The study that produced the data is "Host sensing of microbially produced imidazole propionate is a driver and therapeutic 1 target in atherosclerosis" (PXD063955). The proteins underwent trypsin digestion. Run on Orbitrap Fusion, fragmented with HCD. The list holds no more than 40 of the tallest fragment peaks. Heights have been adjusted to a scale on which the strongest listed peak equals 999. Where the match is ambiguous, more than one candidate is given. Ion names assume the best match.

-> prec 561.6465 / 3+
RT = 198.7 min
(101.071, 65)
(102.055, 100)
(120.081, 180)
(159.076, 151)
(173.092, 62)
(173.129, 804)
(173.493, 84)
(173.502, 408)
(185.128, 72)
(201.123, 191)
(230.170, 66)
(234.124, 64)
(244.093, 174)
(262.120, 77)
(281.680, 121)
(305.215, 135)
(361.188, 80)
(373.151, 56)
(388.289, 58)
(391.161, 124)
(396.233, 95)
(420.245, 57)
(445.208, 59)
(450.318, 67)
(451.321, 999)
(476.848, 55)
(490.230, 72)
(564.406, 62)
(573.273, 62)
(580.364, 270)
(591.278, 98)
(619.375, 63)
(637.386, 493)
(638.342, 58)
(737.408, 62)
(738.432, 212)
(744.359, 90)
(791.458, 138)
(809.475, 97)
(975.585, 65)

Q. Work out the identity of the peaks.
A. {"y1": 451.321, "y2": 580.364, "y3": 637.386, "y4": 738.432, "y5": 809.475, "b2": 201.123, "b5": 591.278, "y2-H2O++": 281.680, "y3-H2O": 619.375, "y5-H2O++": 396.233, "y7-H2O": 975.585, "b5-H2O": 573.273, "b7-NH3": 744.359, "a2": 173.129, "internal-TG": 159.076, "internal-AT": 173.092, "internal-AL": 185.128, "internal-NF-CO": 234.124, "internal-EN": 244.093, "internal-NF": 262.120, "internal-NFV": 361.188, "internal-ENF-H2O": 373.151, "internal-ENF": 391.161, "internal-VENF": 490.230, "imm. E": 102.055, "imm. F": 120.081, "intact tag": 305.215}

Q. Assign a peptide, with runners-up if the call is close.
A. TVENFVALATGEK[TMTpro], probability 0.99

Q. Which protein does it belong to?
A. Peptidyl-prolyl cis-trans isomerase C (Ppic, P30412), residues 66 to 78.